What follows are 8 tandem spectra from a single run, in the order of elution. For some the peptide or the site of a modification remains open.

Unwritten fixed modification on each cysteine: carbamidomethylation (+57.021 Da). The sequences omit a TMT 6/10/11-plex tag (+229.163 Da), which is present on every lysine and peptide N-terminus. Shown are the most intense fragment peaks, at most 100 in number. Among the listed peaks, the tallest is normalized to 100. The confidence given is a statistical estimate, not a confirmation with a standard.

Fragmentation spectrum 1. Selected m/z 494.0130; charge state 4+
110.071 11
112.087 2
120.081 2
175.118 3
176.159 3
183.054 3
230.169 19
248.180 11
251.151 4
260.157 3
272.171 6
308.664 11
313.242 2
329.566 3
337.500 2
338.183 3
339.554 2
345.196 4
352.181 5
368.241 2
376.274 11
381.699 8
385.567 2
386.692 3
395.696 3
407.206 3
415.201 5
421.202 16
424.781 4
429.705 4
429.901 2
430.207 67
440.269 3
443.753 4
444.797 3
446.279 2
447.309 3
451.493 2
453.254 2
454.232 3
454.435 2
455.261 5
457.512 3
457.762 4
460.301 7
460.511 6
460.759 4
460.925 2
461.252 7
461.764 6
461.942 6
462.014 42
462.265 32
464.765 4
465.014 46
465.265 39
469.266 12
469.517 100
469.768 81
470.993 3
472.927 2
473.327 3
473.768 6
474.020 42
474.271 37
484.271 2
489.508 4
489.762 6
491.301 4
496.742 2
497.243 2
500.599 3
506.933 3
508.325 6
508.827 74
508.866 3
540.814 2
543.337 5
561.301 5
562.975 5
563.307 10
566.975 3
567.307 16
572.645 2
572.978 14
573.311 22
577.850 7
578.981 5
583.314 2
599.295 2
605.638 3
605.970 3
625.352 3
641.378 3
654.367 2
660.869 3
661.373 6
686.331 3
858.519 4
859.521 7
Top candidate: DRDSSS[Phospho]PAKDK
How sure: 95%
Lower-ranked matches: n/a
PTMs: phosphorylation on S6 | Formula: C71[13C]12H141N19[15N]3O30P | Mass error: -0.3 ppm | Cleavages seen: 10 of 10
Peak annotations: imm R-NH3 112.087, tag ion 230.169, b2++ 251.151, b3++ 308.664, y5+++ 339.554, b1+ 345.196, b4++ 352.181, y1+ 376.274, b5-H2O++ 386.692, b5++ 395.696, y3++ 424.781, b6-H3PO4++ 430.207, y4++ 460.301, parent-H3PO4++++ 469.517, parent-H3PO4++++ 13C 469.768, y2-NH3+ 474.271, b2-NH3+ 484.271, parent-H2O++++ 489.508, parent-H2O++++ 13C 489.762, y2+ 491.301, y5++ 508.827, y6-H3PO4++ 543.337, y6-H2O++ 583.314, b3-NH3+ 599.295, internal PAKD 641.378, b4-NH3+ 686.331

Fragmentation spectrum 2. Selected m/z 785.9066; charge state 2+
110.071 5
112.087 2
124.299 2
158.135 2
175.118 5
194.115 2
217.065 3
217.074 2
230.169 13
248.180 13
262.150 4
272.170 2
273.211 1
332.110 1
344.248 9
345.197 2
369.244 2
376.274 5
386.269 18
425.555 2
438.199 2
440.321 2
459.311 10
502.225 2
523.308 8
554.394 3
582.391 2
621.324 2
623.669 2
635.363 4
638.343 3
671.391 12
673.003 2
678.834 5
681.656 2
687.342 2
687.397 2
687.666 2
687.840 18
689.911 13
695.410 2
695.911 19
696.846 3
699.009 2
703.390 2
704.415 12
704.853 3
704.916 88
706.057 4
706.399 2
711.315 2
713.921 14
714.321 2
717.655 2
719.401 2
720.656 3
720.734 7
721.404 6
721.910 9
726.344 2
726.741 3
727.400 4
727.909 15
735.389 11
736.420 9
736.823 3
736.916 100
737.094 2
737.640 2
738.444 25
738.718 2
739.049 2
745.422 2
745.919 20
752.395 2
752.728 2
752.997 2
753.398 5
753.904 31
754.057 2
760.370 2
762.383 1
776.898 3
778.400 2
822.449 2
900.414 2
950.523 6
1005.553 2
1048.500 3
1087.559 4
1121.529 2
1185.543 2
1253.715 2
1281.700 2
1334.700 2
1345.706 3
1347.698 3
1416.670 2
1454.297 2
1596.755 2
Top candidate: RPVSS[Phospho]PDM[Oxidation]K
How sure: 65%
Lower-ranked matches: RPVS[Phospho]SPDM[Oxidation]K, 35%
The fragments leave the site open.
Peak annotations, taking the likeliest candidate: imm R-NH3 112.087, tag ion 230.169, y1+ 376.274, b1+ 386.269, y2-CH4SO+ 459.311, y2+ 523.308, a3+ 554.394, b3+ 582.391, y3+ 638.343, y4-CH4SO+ 671.391, y4+ 735.389, parent-H3PO4++ 736.916, b5-H3PO4+ 738.444, parent-CH4SO++ 753.904, parent-H2O++ 776.898, b7-H3PO4+ 950.523, b7+ 1048.500, y8-H3PO4+ 1087.559, y8+ 1185.543

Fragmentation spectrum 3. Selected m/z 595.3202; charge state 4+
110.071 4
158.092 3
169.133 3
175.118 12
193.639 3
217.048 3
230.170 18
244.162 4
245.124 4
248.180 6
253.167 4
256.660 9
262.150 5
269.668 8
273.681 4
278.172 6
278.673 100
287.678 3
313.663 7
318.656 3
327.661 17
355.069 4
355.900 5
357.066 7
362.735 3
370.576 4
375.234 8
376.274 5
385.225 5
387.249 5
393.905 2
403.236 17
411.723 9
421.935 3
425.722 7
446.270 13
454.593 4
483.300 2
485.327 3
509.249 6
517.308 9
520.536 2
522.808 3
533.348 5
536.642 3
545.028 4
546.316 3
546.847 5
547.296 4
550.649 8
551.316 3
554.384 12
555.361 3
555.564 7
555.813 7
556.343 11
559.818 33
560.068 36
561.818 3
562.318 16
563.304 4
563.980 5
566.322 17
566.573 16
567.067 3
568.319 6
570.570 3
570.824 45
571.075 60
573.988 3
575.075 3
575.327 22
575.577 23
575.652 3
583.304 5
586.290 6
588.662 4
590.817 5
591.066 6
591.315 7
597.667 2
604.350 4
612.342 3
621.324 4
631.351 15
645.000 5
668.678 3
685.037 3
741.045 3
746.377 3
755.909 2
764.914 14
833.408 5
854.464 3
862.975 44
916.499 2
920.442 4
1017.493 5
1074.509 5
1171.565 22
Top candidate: RTS[Phospho]PVKPGPSSDNAALSR
How sure: 98%
Lower-ranked matches: n/a
PTMs: phosphorylation on S3 | Formula: C92[13C]8H171N28[15N]2O34P | Mass error: -0.2 ppm | Cleavages seen: 16 of 17 | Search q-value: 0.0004
Peak annotations: y1-NH3+ 158.092, y1+ 175.118, b1++ 193.639, tag ion 230.170, b2++ 244.162, y2-NH3+ 245.124, y2+ 262.150, b3-H3PO4++ 278.673, b3-H2O++ 318.656, b3++ 327.661, y3+ 375.234, b6+++ 403.236, b5++ 425.722, y4+ 446.270, b8+++ 454.593, y10++ 509.249, y5+ 517.308, internal PVK 554.384, b6-H3PO4++ 555.361, b3-H3PO4+ 556.343, parent-H3PO4++++ 570.824, parent-H3PO4++++ 13C 571.075, y15+++ 575.652, b12+++ 583.304, y12++ 586.290, parent-H2O++++ 590.817, parent-NH3++++ 591.066, parent-NH3++++ 13C 591.315, b6++ 604.350, b13+++ 621.324, y6+ 631.351, b14+++ 645.000, b15+++ 668.678, y7+ 746.377, y13-H2O++ 755.909, y13++ 764.914, y8+ 833.408, y15-NH3++ 854.464, y15++ 862.975, y9+ 920.442, y10+ 1017.493, y11+ 1074.509, y12+ 1171.565

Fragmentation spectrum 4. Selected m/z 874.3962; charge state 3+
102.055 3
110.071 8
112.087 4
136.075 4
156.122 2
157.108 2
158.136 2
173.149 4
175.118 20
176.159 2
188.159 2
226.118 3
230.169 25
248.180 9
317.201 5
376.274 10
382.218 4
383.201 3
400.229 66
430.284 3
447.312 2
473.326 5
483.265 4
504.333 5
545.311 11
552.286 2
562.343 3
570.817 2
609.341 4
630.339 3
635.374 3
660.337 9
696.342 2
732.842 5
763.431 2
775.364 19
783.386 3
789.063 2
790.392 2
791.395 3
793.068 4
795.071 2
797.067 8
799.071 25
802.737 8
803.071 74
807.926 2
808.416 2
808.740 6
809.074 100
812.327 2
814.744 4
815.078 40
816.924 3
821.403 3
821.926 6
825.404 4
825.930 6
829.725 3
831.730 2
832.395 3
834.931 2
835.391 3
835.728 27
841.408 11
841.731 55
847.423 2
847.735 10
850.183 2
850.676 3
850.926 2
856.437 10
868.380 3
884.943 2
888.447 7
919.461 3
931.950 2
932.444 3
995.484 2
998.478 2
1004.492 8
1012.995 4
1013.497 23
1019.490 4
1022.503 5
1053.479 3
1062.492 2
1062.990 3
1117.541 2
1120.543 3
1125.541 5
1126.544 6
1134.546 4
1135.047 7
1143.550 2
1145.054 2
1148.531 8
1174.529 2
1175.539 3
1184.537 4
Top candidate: SIDDDIMEHKS[Phospho]GSST[Phospho]PQR
How sure: 95%
Lower-ranked matches: n/a
PTMs: phosphorylation on S11 and phosphorylation on T15 | Formula: C96[13C]8H173N27[15N]2O43P2S | Mass error: +0.8 ppm | Cleavages seen: 12 of 17
Peak annotations: imm E 102.055, imm H 110.071, imm R-NH3 112.087, y1-H2O+ 157.108, y1+ 175.118, tag ion 230.169, b1+ 317.201, y3-H2O+ 382.218, y3-NH3+ 383.201, y3+ 400.229, b2+ 430.284, y4-H3PO4+ 483.265, b3+ 545.311, b4+ 660.337, b5+ 775.364, y7+ 812.327, b10++ 821.926, parent-H3PO4+++ 841.731, b11-H3PO4++ 856.437, parent-H2O+++ 868.380, b12-H3PO4++ 884.943, b6+ 888.447, b7+ 1019.490, b15-H3PO4++ 1062.492, b15-H3PO4++ 13C 1062.990, b8+ 1148.531

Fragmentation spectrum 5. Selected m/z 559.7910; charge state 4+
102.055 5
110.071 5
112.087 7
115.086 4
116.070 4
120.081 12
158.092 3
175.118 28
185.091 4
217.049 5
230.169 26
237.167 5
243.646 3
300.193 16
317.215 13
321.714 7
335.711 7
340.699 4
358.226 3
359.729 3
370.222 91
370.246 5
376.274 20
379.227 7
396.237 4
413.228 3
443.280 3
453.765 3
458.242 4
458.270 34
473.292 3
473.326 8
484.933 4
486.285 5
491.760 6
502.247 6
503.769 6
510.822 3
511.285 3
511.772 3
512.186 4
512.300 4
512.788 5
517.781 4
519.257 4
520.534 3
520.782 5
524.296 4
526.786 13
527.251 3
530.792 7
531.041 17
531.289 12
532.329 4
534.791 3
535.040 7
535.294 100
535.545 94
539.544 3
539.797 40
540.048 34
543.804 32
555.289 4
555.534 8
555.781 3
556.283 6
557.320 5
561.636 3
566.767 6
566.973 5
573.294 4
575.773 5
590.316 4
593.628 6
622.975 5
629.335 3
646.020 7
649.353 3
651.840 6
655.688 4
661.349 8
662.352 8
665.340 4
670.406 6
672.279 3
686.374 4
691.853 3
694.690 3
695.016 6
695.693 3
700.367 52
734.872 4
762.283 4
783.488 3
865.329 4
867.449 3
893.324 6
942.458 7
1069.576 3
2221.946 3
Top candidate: VNRAS[Phospho]PSEPFRIDSPVR
How sure: 99%
Lower-ranked matches: n/a
PTMs: phosphorylation on S5 | Formula: C91[13C]4H156N28[15N]O31P | Mass error: -0.7 ppm | Cleavages seen: 10 of 16 | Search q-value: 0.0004
Peak annotations: imm E 102.055, imm R-NH3 112.087, imm F 120.081, y1-NH3+ 158.092, y1+ 175.118, internal PS 185.091, tag ion 230.169, b3++ 300.193, b4++ 335.711, b5-H3PO4++ 370.222, y7-NH3++ 413.228, b2+ 443.280, y4+ 458.270, b7-H2O++ 502.247, b8-H3PO4++ 526.786, parent-H3PO4++++ 535.294, parent-H3PO4++++ 13C 535.545, y9++ 543.804, b12+++ 555.289, parent-NH3++++ 555.534, parent-NH3++++ 13C 555.781, b8-H2O++ 566.767, y5+ 573.294, b8++ 575.773, b13+++ 593.628, internal PFRID 629.335, y11++ 651.840, y6+ 686.374, y12-NH3++ 691.853, y12++ 700.367, y13-H3PO4++ 734.872, y9-NH3+ 1069.576

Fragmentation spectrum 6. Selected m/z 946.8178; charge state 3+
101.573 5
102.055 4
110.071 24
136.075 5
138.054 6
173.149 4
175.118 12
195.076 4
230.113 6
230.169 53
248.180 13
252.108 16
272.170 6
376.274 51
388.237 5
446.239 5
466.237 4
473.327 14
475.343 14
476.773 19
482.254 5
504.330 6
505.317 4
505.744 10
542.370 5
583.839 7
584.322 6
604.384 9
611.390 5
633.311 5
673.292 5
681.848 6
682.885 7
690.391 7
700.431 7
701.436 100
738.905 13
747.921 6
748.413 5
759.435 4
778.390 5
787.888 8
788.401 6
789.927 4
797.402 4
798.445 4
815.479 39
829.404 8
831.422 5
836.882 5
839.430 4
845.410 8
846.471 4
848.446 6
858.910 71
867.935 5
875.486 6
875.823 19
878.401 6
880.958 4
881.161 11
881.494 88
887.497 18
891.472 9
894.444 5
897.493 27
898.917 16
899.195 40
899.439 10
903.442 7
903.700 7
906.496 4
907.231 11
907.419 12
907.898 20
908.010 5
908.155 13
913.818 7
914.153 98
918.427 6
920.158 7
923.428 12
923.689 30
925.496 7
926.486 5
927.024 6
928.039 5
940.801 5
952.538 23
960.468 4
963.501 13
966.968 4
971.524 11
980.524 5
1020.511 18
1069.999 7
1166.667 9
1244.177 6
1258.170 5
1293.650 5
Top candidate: RRS[Phospho]S[Phospho]LPSGDVLDTIHNPEVK
How sure: 98%
Lower-ranked matches: n/a
PTMs: phosphorylation on S3 and phosphorylation on S4 | Formula: C110[13C]8H200N32[15N]2O42P2 | Mass error: +2.5 ppm | Cleavages seen: 10 of 19 | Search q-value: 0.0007
Peak annotations: imm E 102.055, imm H 110.071, tag ion 230.169, y1+ 376.274, b5-H3PO4++ 446.239, internal TIHN 466.237, y2+ 475.343, y6++ 476.773, b2+ 542.370, y8++ 583.839, y3+ 604.384, b3-H3PO4+ 611.390, b9++ 673.292, y4+ 701.436, b4-H3PO4+ 778.390, b12-H3PO4++ 787.888, y5-NH3+ 798.445, y5+ 815.479, b12++ 836.882, b13-H2O++ 878.401, b5-H3PO4+ 891.472, parent-H3PO4+++ 914.153, y15++ 925.496, parent-H2O+++ 940.801, y6+ 952.538, b16-H3PO4++ 1020.511, y8+ 1166.667

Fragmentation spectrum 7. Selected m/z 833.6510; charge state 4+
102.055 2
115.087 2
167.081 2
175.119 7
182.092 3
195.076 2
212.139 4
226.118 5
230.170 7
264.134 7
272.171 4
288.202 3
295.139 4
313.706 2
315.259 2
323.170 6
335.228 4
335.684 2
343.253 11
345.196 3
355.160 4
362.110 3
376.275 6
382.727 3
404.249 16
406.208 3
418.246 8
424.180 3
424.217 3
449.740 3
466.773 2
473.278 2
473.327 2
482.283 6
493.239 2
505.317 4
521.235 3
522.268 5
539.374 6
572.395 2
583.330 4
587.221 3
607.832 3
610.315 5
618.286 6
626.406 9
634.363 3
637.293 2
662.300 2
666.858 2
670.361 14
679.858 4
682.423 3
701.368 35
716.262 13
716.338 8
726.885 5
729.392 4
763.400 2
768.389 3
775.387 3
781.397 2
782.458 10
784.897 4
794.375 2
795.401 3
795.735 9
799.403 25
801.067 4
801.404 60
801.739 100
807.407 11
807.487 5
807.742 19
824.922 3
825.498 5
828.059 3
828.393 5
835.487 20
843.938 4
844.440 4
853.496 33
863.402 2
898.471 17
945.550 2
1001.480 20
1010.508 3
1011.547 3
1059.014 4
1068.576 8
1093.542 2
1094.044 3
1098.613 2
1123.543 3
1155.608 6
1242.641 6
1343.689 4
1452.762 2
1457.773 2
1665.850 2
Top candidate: LPVSS[Phospho]SAPPS[Phospho]PQEPPQTSSGLVESTGHLR
How sure: 60%
Lower-ranked matches: LPVSSS[Phospho]APPS[Phospho]PQEPPQTSSGLVESTGHLR, 40%
The fragments leave the site open.
Peak annotations, taking the likeliest candidate: imm E 102.055, y1+ 175.119, tag ion 230.170, y2+ 288.202, a1+ 315.259, internal PPQ 323.170, y6++ 335.684, b1+ 343.253, internal PQE 355.160, internal PPS[Phospho] 362.110, internal PPQT 424.217, y8++ 449.740, y4+ 482.283, b3+ 539.374, y5+ 583.330, internal PPS[Phospho]PQ 587.221, b4+ 626.406, y6+ 670.361, internal PPS[Phospho]PQE 716.262, b5-H2O+ 775.387, y7-H2O+ 781.397, b6-H3PO4+ 782.458, y15++ 784.897, y22+++ 794.375, y7+ 799.403, y16-NH3++ 824.922, b7-H3PO4+ 853.496, y8+ 898.471, y19++ 1010.508, y9+ 1011.547, y10+ 1068.576, y21-H3PO4++ 1093.542, y21-H3PO4++ 13C 1094.044, y11+ 1155.608, y12+ 1242.641, y13+ 1343.689, y16+ 1665.850

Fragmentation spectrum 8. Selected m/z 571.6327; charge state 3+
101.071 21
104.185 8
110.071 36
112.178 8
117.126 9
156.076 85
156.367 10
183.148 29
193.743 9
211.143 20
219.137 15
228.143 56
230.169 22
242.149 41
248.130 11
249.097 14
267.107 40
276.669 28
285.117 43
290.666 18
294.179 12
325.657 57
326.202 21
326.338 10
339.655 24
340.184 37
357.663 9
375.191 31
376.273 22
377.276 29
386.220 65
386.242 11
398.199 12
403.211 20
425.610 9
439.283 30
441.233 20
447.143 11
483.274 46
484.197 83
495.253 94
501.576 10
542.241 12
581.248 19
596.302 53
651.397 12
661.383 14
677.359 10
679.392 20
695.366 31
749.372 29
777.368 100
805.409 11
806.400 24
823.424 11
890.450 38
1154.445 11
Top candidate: SS[Phospho]PPVIQVTPLEH
How sure: 90%
Lower-ranked matches: S[Phospho]SPPVIQVTPLEH, 10%
The fragments leave the site open.
PTMs: phosphorylation on S2 | Formula: C71[13C]4H123N17[15N]O25P | Mass error: +0.8 ppm | Cleavages seen: 10 of 12
Peak annotations, taking the likeliest candidate: imm Q 101.071, imm H 110.071, y1+ 156.076, internal PL-CO 183.148, internal PL 211.143, tag ion 230.169, internal IQ 242.149, y4++ 248.130, y2-H2O+ 267.107, y2+ 285.117, internal PPV 294.179, internal PLE 340.184, b2-H3PO4+ 386.220, y3+ 398.199, y7-H2O++ 403.211, internal TPLE 441.233, b3-H3PO4+ 483.274, b2+ 484.197, y4+ 495.253, b3+ 581.248, y5+ 596.302, y6-H2O+ 677.359, b5-H3PO4+ 679.392, y6+ 695.366, a5+ 749.372, b5+ 777.368, y7-H2O+ 805.409, y7-NH3+ 806.400, y7+ 823.424, b6+ 890.450

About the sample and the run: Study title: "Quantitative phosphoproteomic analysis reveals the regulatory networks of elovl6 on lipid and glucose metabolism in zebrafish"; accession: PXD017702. Sample organism: Danio rerio. Experimental condition: material: liver; extract: IMAC phosphopeptide enrichment; tmt mix: wild type and elovl6 knockout livers. Digestion was done with trypsin. MS2 spectra: HCD, acquired on Q Exactive Plus.